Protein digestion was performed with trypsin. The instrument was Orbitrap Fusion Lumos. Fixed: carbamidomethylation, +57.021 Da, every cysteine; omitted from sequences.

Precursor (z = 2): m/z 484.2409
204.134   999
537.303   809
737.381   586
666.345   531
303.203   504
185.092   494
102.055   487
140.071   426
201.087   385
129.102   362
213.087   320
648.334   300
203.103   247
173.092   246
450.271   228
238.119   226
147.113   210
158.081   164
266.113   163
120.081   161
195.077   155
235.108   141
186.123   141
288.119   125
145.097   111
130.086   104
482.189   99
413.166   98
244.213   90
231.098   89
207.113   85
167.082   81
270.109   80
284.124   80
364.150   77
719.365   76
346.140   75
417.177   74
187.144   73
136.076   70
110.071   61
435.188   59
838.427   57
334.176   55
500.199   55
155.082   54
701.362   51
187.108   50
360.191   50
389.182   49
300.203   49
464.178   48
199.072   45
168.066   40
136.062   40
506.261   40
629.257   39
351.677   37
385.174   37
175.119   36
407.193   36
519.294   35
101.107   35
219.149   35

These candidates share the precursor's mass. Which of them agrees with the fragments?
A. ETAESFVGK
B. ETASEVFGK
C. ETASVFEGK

Answer: A
Ion types: b and y; matched: 9 for A, 7 for B and 6 for C.

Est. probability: 0.99
Marked peaks: 101.107 [imm(K)] | 102.055 [a1] | 120.081 [imm(F)] | 129.102 [y1-H2O] | 130.086 [y1-NH3] | 145.097 [int(TA-CO)] | 147.113 [y1] | 155.082 [int(TA-H2O)] | 173.092 [int(TA)] | 186.123 [y2-H2O] | 187.108 [y2-NH3] | 201.087 [int(AE)] | 203.103 [a2] | 204.134 [y2] | 207.113 [int(SF-CO)] | 213.087 [b2-H2O] | 231.098 [b2] | 235.108 [int(SF)] | 270.109 [int(AES-H2O)] | 284.124 [b3-H2O] | 288.119 [int(AES)] | 303.203 [y3] | 334.176 [int(SFV)] | 346.140 [int(ESF-H2O)] | 360.191 [y7-H2O 2+] | 364.150 [int(ESF)] | 413.166 [b4-H2O] | 435.188 [int(AESF)] | 450.271 [y4] | 500.199 [b5-H2O] | 519.294 [y5-H2O] | 537.303 [y5] | 648.334 [y6-H2O] | 666.345 [y6] | 719.365 [y7-H2O] | 737.381 [y7] | 838.427 [y8]